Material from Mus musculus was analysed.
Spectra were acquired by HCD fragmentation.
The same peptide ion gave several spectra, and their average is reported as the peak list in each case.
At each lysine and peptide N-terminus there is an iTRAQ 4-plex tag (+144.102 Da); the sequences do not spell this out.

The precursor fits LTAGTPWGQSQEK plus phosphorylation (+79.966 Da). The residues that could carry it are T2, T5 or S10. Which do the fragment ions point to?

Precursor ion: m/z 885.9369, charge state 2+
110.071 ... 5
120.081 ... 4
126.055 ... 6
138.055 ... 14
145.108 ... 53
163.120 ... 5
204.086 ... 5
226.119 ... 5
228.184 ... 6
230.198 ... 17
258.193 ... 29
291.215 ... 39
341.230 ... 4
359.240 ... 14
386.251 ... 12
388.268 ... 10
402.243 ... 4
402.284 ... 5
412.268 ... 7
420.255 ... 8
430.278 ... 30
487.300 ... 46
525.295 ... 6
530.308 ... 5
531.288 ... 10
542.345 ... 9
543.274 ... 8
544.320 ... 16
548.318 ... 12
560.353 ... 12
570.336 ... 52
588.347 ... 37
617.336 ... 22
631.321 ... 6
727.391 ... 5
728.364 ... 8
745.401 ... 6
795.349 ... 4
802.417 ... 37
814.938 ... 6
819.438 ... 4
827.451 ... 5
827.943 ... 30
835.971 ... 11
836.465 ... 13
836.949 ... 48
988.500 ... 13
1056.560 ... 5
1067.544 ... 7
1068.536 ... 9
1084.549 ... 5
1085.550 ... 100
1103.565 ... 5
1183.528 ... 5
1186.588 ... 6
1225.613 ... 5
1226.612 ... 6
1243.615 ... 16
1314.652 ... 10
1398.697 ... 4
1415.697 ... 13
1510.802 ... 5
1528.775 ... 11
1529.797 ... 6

S10 carries the modification: LTAGTPWGQS[Phospho]QEK. The signal assigned to b5 at 588.347, b9 at 1056.560 and y8 at 1183.528 is compatible with S10 and not with T5. What is seen for b3 at 430.278, b4 at 487.300 and b5 at 588.347 fits S10 and does not fit T2.

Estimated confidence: 99%
Assignments:
intact tag: 145.108
a1: 230.198
b1: 258.193
y1: 291.215
b2-H2O: 341.230
b2: 359.240
y2-H2O: 402.243
a3: 402.284
b3-H2O: 412.268
y2: 420.255
b3: 430.278
b4: 487.300
y3-H2O: 530.308
y3-NH3: 531.288
y8-H3PO4++: 543.274
y3: 548.318
a5: 560.353
b5-H2O: 570.336
b5: 588.347
y4-H3PO4: 617.336
y5-H3PO4: 745.401
y6-H3PO4: 802.417
prec-H3PO4++: 836.949
y7-H3PO4: 988.500
b9: 1056.560
y8-H3PO4: 1085.550
y8: 1183.528
y9-H3PO4: 1186.588
y10-H3PO4: 1243.615
y11-H3PO4: 1314.652
y12-H3PO4: 1415.697